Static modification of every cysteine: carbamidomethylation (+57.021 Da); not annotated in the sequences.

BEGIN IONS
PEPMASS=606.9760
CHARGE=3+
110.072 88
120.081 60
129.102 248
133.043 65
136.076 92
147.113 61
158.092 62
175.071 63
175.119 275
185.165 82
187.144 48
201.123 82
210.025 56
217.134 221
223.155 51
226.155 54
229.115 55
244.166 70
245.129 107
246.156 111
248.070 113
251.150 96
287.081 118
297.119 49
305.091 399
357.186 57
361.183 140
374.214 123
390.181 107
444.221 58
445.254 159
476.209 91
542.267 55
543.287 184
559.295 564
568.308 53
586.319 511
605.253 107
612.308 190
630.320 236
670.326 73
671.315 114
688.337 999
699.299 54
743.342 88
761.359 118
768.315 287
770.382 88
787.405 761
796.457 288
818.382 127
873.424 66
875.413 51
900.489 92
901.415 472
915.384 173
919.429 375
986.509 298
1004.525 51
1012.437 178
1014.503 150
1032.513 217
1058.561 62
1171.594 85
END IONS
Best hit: KGGSNVSMGTLVENAQAR
Match probability: 0.99
Other possibilities: none in contention
Elemental formula: C73H127N25O27S
Calculated monoisotopic mass: 1817.9054 Da
Error: +0.4 ppm
Share of listed intensity explained: 55%
Backbone bonds with an ion: 13 of 17
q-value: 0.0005
Protein match: Guanine nucleotide-binding protein-like 3 homolog (LOC118281266, A0A2H1W0I7)
Position in protein: 94-111
Protein's organism: Spodoptera frugiperda
Neutral mass: 1817.906 Da
Residues the ladder does not order: K1-N5
Labelled peaks:
m/z 175.119: y1+
m/z 246.156: y2+
m/z 374.214: y3+
m/z 445.254: y4+
m/z 559.295: y5+
m/z 688.337: y6+
m/z 787.405: y7+
m/z 900.489: y8+
m/z 1058.561: y10+
m/z 444.221: b5+
m/z 543.287: b6+
m/z 630.320: b7+
m/z 761.359: b8+
m/z 818.382: b9+
m/z 919.429: b10+
m/z 1032.513: b11+
m/z 158.092: y1-NH3+
m/z 357.186: y3-NH3+
m/z 542.267: y5-NH3+
m/z 670.326: y6-H2O+
m/z 671.315: y6-NH3+
m/z 770.382: y7-NH3+
m/z 1171.594: y11-H2O+
m/z 612.308: b7-H2O+
m/z 901.415: b10-H2O+
m/z 1014.503: b11-H2O+
m/z 1004.525: a11+

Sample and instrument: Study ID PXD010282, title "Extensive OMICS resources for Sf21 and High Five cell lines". Organisms in this study: Spodoptera frugiperda and Trichoplusia ni. The sample: strain: Sf21; material: cells; extract: tryptic peptides, high pH reversed-phase prefractionated; method: MaxQuant Andromeda peak list, HCD FTMS. Digestion was done with trypsin. Multiply charged fragments may be listed at their singly charged m/z, since the data were charge-deconvoluted.